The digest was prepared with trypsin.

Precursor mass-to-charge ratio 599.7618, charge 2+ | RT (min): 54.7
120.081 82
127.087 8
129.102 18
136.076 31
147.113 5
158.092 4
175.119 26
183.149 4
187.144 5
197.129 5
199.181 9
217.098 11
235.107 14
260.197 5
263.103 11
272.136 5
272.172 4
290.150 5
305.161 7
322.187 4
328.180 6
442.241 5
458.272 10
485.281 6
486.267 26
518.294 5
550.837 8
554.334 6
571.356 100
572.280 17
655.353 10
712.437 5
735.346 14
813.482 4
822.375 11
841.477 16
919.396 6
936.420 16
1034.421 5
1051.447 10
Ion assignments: y(1)+ +R 175.119; y(2)+ +F 322.187; y(4)+ +SY 572.280; y(5)+ +Y 735.346; y(6)+ +S 822.375; y(7)+ +N 936.420; y(8)+ +D 1051.447; b(2)+ +FD 263.103; y(1)-NH3+ 158.092; y(2)-NH3+ 305.161; y(7)-NH3+ 919.396; y(8)-NH3+ 1034.421; a(2)+ 235.107; Imm-F 120.081; Imm-Y 136.076
Peptide call: FDNSYSYFR
ID confidence: confident, 99%
Next best: none found
Organism: Salpingoeca rosetta; Order not fixed by the main ion series: S6-Y7